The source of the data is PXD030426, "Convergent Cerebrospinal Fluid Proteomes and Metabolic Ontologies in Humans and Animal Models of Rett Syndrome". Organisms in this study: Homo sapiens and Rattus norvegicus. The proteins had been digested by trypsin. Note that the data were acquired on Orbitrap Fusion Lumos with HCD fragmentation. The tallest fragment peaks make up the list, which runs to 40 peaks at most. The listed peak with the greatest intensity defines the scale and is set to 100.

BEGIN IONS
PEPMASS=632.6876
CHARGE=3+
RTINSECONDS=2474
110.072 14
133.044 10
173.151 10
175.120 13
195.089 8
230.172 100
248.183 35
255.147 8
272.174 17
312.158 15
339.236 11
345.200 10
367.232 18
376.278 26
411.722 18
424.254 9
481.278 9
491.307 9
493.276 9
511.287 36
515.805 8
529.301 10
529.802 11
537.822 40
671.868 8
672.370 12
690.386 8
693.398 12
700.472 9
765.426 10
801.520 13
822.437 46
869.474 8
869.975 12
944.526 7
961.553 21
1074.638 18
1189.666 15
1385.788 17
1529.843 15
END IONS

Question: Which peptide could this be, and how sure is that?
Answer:
  (+229.16)-HGSPVDIC(+57.02)TAK(+229.16)PR, probability 99%

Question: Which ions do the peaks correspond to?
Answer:
175.120,y1
272.174,y2
700.472,y4
801.520,y5
961.553,y6
481.278,y6++
1074.638,y7
537.822,y7++
1189.666,y8
1385.788,y10
693.398,y10++
1529.843,y12
765.426,y12++
367.232,b1
424.254,b2
511.287,b3
822.437,b6
411.722,b6++
255.147,y2-NH3
944.526,y6-NH3
493.276,b3-H2O
345.200,b5-H2O++
339.236,a1
312.158,int PVD
690.386,int C(+57.02)TAK(+229.16)
110.072,H immonium
133.044,C(cam) immonium
230.172,cleaved tag

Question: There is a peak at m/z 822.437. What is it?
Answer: The identity of the m/z 822.437 peak is b6: the first 6 residues (HGSPVD), charge 1+.